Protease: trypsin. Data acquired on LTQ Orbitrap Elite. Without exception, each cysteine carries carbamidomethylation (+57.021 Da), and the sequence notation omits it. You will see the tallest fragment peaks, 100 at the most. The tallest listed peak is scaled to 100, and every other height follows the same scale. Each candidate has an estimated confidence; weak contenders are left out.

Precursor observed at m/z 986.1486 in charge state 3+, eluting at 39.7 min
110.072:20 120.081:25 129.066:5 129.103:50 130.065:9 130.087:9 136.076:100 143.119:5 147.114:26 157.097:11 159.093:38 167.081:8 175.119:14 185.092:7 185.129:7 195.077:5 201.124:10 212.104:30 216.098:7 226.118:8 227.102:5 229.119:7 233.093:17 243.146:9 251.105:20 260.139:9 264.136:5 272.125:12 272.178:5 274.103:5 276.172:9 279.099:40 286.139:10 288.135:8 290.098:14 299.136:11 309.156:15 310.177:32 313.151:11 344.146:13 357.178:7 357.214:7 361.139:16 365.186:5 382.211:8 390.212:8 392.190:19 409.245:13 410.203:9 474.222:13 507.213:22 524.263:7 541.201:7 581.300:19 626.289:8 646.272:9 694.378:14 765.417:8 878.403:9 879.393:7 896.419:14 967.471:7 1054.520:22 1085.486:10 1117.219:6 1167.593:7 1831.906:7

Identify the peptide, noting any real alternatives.
YDLDFKNPNSPPNTWISSDALGDVYK
Estimated probability: 99%

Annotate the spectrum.
136.076	immonium Y
129.103	y1-H2O
279.099	b2
159.093	immonium W
310.177	y2
212.104	internal NP
147.114	y1
120.081	immonium F
507.213	b4
1054.520	y10
251.105	a2
581.300	y5
361.139	internal SSDA
309.156	internal PPN
896.419	b7
290.098	internal SSD
694.378	y6
409.245	y3
344.146	internal DLD
272.125	internal GDV
157.097	internal SP-CO
299.136	internal PNS
313.151	internal PNT
201.124	internal IS
286.139	internal LGD
260.139	internal TW-CO
410.203	internal PPNT
130.087	y1-NH3
878.403	b7-H2O
276.172	internal FK
243.146	internal KN
288.135	internal TW
765.417	y7
167.081	internal SP-H2O
390.212	internal FKN
967.471	y9
229.119	internal DL
357.178	internal DALG
185.092	internal SP
879.393	b7-NH3
1167.593	y11
185.129	internal AL
216.098	internal NT
1831.906	y17-H2O
274.103	internal SDA